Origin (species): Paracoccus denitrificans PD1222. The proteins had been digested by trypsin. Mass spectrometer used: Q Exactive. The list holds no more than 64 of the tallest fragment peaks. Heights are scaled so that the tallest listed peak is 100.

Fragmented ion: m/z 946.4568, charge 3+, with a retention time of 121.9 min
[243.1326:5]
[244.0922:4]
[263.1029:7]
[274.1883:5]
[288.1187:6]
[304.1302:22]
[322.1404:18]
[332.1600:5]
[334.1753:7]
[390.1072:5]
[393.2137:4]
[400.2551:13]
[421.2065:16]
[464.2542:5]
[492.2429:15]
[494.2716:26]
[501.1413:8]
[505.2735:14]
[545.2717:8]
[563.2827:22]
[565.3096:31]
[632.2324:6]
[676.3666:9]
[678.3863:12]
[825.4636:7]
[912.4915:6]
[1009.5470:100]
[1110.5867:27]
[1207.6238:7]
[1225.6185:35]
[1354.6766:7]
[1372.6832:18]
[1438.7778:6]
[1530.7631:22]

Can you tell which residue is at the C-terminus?
Arginine, symbol R.

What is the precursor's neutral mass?
Take the m/z, subtract 1.00728, multiply what remains by 3, and you get 2836.349 Da.

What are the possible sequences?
{"ASYVAAIENC[+57.0215]DISAFDTPSFIAGYVR": "99%"}

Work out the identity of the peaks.
1009.55 -> y9, 1225.62 -> y11, 565.31 -> y5, 1110.59 -> y10, 494.27 -> y4, 563.28 -> b6, 1530.76 -> y14, 304.13 -> b3-H2O, 322.14 -> b3, 1372.68 -> y12, 421.21 -> b4, 492.24 -> b5, 505.27 -> y9++, 678.39 -> y6, 676.37 -> b7, 545.27 -> b6-H2O, 1207.62 -> y11-H2O, 263.10 -> internal FD, 334.18 -> internal YVA, 1354.68 -> y12-H2O, 825.46 -> y7, 912.49 -> y8, 332.16 -> internal PSF, 274.19 -> y2, 390.11 -> internal NC[+57.0215]D, 243.13 -> internal IE, 393.21 -> a4, 244.09 -> internal EN

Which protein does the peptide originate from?
Cytoskeleton protein RodZ-like C-terminal domain-containing protein (Pden_1821, A1B324), residues 56 to 81.

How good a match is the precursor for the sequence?
We calculate m/z 946.4532, so the error is +3.8 ppm.

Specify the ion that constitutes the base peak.
m/z 1009.5470 is y9: the last 9 residues (PSFIAGYVR), charge 1+.

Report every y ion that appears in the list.
y2, y4, y5, y6, y7, y8, y9, y10, y11, y12 and y14.